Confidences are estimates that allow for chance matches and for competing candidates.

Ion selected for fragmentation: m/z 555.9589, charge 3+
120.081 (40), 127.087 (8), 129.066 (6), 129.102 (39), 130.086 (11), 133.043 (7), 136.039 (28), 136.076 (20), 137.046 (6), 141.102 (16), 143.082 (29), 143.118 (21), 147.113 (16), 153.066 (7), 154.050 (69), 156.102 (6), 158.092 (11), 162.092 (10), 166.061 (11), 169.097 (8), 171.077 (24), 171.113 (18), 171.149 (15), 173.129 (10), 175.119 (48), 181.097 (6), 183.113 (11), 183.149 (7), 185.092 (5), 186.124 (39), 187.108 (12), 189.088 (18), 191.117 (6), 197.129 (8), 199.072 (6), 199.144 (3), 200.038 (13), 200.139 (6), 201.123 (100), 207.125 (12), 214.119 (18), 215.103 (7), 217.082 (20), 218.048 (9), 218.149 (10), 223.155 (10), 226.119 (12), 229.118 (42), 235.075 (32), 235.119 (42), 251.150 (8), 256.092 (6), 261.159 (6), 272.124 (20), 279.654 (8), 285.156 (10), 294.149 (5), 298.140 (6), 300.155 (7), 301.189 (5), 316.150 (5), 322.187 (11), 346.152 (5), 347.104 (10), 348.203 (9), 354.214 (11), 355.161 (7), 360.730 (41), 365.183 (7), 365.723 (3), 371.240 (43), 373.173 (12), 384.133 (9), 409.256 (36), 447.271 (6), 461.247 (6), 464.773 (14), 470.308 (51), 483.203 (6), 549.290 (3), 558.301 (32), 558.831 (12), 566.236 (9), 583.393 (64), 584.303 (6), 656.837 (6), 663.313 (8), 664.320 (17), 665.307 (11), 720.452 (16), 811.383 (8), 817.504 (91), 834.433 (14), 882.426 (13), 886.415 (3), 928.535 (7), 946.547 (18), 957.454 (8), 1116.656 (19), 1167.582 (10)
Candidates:
* SM[Oxidation]TDVGIEPHIVPVR, 99%
Monoisotopic mass: 1664.8556 Da
Backbone bonds with an ion: 9 of 14
Protein match: Peptidase T (pepT, Q73P74)
Protein positions: 334-348
Species: Treponema denticola
Order taken from the database: S1-M2, T3-V5, G6-I7, P13-V14
Peak identities: y1-NH3 at 158.09 | b2-CH4SO at 171.08 | y1 at 175.12 | y3++ at 186.12 | b2 at 235.08 | b3-CH4SO at 272.12 | internal TDV-H2O at 298.14 | internal GIE at 300.16 | internal TDV at 316.15 | internal PHI at 348.20 | y3-NH3 at 354.21 | y6++ at 360.73 | y3 at 371.24 | internal TDVG at 373.17 | y7++ at 409.26 | internal PHIV at 447.27 | y8-H2O++ at 464.77 | y4 at 470.31 | y10++ at 558.83 | y5 at 583.39 | y6 at 720.45 | y7 at 817.50 | b9-CH4SO at 882.43 | y8-H2O at 928.54 | y8 at 946.55 | y10 at 1116.66

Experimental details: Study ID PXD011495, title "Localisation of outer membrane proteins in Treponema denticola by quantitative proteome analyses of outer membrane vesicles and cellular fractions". The biological source of the sample is Treponema denticola ATCC 35405. Sample details: strain: ATCC 35405. The digesting enzyme was trypsin. These spectra were measured on Q Exactive.